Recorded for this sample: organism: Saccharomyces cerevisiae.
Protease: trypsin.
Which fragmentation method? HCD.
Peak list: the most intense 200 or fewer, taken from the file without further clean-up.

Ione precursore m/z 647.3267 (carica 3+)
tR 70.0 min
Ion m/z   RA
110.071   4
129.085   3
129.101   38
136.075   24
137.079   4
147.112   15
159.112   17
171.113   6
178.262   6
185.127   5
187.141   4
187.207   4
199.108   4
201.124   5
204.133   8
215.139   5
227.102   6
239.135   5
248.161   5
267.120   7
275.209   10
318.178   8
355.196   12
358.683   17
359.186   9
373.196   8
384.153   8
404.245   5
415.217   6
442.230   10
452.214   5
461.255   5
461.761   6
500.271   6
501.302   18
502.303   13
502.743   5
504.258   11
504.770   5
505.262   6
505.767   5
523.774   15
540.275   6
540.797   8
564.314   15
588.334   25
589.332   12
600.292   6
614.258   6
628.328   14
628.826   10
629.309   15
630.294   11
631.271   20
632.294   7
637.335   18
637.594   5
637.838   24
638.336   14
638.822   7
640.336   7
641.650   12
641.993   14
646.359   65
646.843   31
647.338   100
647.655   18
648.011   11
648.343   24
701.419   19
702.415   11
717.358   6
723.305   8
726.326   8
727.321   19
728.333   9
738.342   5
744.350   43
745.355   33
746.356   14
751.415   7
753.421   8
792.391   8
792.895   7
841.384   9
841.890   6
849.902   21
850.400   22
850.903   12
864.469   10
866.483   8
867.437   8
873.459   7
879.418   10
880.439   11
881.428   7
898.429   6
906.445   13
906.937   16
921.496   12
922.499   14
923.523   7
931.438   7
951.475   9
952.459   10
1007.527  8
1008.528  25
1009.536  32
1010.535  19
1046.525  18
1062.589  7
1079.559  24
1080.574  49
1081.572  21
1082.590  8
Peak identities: 110.071 is imm. H | 129.101 is y(1)-H2O | 136.075 is imm. Y | 137.079 is imm. Y+i | 147.112 is y(1) | 204.133 is y(2) | 318.178 is y(3) | 404.245 is b(7)^2 | 502.743 is y(8)^2 | 504.258 is y(4) | 505.262 is y(4)+i | 628.328 is b(11)-H2O^2 | 628.826 is b(11)-H2O^2+i | 637.335 is b(11)^2 | 637.838 is b(11)^2+i | 638.336 is b(11)^2+2i | 641.650 is prec-NH3^3 | 792.391 is y(13)^2 | 792.895 is y(13)^2+i | 841.384 is y(14)-NH3^2 | 841.890 is y(14)-NH3^2+i | 849.902 is y(14)^2 | 850.400 is y(14)^2+i | 850.903 is y(14)^2+2i | 906.445 is y(15)^2
Peptide: KIDSIIHEHEAYWNGK
Estimated probability: 0.99
Mods: none; Molecular formula: C88H130N24O26; Precursor mass error: -0.3 ppm; Matched intensity: 21%; Precursor neutral mass: 1938.958 Da